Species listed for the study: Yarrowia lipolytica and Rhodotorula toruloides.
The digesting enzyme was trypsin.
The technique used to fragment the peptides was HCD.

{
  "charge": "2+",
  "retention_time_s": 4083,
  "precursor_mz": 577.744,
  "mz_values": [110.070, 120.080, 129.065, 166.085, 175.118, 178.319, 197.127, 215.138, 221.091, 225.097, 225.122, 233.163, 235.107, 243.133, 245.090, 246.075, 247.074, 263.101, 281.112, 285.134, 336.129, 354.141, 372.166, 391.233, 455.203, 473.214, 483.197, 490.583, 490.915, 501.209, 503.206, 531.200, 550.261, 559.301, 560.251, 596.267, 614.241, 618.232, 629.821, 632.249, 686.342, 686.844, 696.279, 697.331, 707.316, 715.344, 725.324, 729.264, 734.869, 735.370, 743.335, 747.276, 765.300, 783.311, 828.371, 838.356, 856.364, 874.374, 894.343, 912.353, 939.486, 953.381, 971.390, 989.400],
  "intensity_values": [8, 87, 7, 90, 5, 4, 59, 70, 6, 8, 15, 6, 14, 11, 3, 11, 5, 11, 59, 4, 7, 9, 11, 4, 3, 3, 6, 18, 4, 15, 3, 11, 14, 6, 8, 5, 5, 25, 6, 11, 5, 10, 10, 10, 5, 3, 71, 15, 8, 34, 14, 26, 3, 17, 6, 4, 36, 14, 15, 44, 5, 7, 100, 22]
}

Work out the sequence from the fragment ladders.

In neutral form, the 2+ precursor at m/z 577.744 has a mass of 1153.473 Da.

y ions, from the C-terminus, starting at water plus a proton (19.018):
y1 166.085: +147.067 = F
y2 281.112: +115.027 = D
y ion 696.279: +415.167 = a gap that this step does not resolve
y ion 783.311: +87.032 = S
y ion 912.353: +129.042 = E
Remaining mass between the last y ion and MH+: 242.13 = a gap that fits E + L/I, or K + N (order open)

From the N-terminus, the b series, with one proton (1.007) as its origin:
b2 243.133: +242.126 = a gap that fits E + L/I, or K + N (order open)
b ion 596.267: +353.134 = a gap that this step does not resolve
b ion 743.335: +147.068 = F
b ion 874.374: +131.039 = M
b ion 989.400: +115.026 = D
Beyond the last b ion, up to the whole peptide (MH+, less water): 147.07 = F

Given the precursor mass, the b ion at 596.267 and the y ion at 696.279 break bonds that are 137.06 apart: H

These steps get as far as <gap 242.126>ESHFMDF, leaving the gaps open.

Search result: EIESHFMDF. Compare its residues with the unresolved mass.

Gap 242.126 -> EI (242.127)
Calculated mass 1153.475 Da; observed 1153.473 Da.

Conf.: secure
Peak assignments:
y1: 166.085
y2: 281.112
y5: 696.279
y6: 783.311
y7: 912.353
b2: 243.133
b5: 596.267
b6: 743.335
b7: 874.374
b8: 989.400
y2-H2O: 263.101
y6-H2O: 765.300
y7-H2O: 894.343
b2-H2O: 225.122
b6-H2O: 725.324
b7-H2O: 856.364
b8-H2O: 971.390
a2: 215.138
internal-SH: 225.097
internal-MD: 247.074
internal-HF: 285.134
internal-ESH-H2O: 336.129
internal-ESH: 354.141
internal-SHF: 372.166
internal-ESHF: 501.209
internal-SHFM: 503.206
internal-HFMD: 531.200
immonium H: 110.070
immonium F: 120.080